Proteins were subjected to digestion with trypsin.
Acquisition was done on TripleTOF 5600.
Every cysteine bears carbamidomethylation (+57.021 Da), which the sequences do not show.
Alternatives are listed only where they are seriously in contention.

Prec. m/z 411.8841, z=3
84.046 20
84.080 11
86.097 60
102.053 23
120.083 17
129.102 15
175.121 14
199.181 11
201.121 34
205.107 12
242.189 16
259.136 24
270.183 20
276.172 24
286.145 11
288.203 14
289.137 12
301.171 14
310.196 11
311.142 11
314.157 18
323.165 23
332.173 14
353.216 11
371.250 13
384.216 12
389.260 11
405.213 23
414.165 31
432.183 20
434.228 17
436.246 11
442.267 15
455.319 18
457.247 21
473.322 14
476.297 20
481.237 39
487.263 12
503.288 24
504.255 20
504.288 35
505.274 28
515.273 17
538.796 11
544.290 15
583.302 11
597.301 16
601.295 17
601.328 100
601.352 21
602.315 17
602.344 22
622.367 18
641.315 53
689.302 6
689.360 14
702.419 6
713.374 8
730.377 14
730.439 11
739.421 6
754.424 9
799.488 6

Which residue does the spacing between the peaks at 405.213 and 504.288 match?
It works out to 99.075, which fits valine (V) (residue mass 99.068).

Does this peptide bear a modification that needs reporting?
Modifications to report: none.

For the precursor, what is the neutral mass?
First m/z − 1.00728, then × 3: 1232.630 Da.

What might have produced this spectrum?
TVFGVEPDLTR, probability 99%

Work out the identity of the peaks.
immonium E-H2O 84.046
immonium L/I 86.097
immonium F 120.083
y1 175.121
b2 201.121
y2-NH3 259.136
y2 276.172
y5(2+) 301.171
b4 405.213
b5 504.288
y5 601.328
b7 730.377